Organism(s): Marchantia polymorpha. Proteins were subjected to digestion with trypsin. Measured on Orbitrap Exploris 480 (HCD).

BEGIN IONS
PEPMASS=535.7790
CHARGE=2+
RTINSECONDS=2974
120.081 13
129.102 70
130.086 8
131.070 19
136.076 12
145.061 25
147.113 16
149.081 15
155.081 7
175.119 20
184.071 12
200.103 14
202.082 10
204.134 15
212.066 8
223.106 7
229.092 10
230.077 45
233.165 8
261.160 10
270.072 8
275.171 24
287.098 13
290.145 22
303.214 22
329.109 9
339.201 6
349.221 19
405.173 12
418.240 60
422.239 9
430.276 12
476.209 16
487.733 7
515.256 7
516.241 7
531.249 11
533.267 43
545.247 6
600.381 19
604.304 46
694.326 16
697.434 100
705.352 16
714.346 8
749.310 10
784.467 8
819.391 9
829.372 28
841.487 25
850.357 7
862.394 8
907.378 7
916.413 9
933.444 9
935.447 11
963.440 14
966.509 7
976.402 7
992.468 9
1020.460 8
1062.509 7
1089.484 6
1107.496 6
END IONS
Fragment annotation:
| m/z | ion |
|---|---|
| 175.119 | y1 |
| 202.082 | a2 |
| 212.066 | b2-18 |
| 230.077 | b2 |
| 270.072 | b3-17 |
| 287.098 | b3 |
| 339.201 | int PGLA |
| 349.221 | y7^2+ |
| 430.276 | y4 |
| 600.381 | y6 |
| 697.434 | y7 |
| 784.467 | y8 |
| 841.487 | y9 |
Candidate sequences:
- NDGSPGLAIAR [90%]
Modifications: none
Theoretical neutral mass: 1069.5516 Da
Backbone bonds with an ion: 6 of 10
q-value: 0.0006
Species: Marchantia polymorpha
Peptide ends: one end was not made by the enzyme
Order not fixed by the main ion series: N1-D2, G6-L7, A8-A10